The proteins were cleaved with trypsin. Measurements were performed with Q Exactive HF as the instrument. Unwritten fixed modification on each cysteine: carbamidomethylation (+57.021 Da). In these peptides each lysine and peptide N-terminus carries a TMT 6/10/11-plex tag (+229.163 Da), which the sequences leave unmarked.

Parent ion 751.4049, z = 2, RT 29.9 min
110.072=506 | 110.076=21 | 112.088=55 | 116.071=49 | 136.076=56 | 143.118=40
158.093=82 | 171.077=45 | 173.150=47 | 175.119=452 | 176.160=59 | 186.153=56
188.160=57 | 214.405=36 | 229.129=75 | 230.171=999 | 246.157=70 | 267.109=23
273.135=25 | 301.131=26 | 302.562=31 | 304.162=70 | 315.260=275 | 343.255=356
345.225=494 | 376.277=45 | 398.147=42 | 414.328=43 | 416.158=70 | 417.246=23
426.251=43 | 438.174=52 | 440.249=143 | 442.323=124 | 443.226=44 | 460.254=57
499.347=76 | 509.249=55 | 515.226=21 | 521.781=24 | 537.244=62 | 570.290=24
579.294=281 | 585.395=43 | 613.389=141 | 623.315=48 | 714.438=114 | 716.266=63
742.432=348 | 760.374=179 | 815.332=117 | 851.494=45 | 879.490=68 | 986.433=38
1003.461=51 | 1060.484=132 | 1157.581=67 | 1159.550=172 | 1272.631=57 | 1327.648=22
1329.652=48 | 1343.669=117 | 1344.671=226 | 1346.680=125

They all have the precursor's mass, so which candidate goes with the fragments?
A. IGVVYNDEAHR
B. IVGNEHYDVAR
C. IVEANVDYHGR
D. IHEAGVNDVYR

Choice B, IVGNEHYDVAR.

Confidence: high, 99%
Matched peaks:
110.07  immonium H
112.09  immonium R-17
136.08  immonium Y
158.09  y1-17
175.12  y1
229.13  y2-17
230.17  whole tag
246.16  y2
267.11  internal-EH
273.14  internal-HY-28
301.13  internal-HY
315.26  a1
343.26  b1
345.23  y3
414.33  a2
416.16  internal-HYD
438.17  internal-GNEH
440.25  b6^2
442.32  b2
443.23  y4-17
460.25  y4
499.35  b3
515.23  internal-HYDV
521.78  b7^2
570.29  b8-18^2
579.29  b8^2
585.40  a4
613.39  b4
623.32  y5
714.44  a5
742.43  b5
760.37  y6
851.49  a6
879.49  b6
986.43  y8-17
1003.46  y8
1060.48  y9
1157.58  b8
1159.55  y10